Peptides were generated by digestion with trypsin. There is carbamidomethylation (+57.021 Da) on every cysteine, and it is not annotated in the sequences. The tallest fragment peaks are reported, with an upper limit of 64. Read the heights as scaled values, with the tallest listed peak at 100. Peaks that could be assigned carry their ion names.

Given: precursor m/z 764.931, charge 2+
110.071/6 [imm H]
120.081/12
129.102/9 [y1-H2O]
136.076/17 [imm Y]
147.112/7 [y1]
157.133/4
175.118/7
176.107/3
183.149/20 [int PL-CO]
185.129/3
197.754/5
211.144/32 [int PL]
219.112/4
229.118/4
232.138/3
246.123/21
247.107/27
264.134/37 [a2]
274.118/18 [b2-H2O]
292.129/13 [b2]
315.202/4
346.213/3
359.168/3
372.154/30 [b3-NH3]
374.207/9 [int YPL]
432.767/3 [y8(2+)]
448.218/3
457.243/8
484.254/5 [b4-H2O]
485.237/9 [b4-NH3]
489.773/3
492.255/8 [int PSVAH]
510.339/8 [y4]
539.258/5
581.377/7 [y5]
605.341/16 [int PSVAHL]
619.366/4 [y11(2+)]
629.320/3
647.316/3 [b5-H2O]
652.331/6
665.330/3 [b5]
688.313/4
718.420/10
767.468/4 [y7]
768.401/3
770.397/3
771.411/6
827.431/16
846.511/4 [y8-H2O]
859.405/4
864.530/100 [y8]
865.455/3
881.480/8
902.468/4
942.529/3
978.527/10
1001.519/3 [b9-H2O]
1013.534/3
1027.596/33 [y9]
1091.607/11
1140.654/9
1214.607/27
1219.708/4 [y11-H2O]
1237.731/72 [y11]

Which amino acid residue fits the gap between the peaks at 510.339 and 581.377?
They sit 71.038 apart, and that matches alanine (A) (residue mass 71.037).

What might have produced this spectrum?
  QYPLYPSVAHLLK: confident

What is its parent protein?
Uncharacterized protein (SMACR_00137, A0A8S8ZMI0), residues 107 to 119.

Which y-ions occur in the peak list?
y1, y4, y5, y7, y8, y9 and y11.

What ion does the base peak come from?
The ion at m/z 864.530 is y8, corresponding to the last 8 residues (PSVAHLLK), charge 1+.

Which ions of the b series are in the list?
b2 and b5.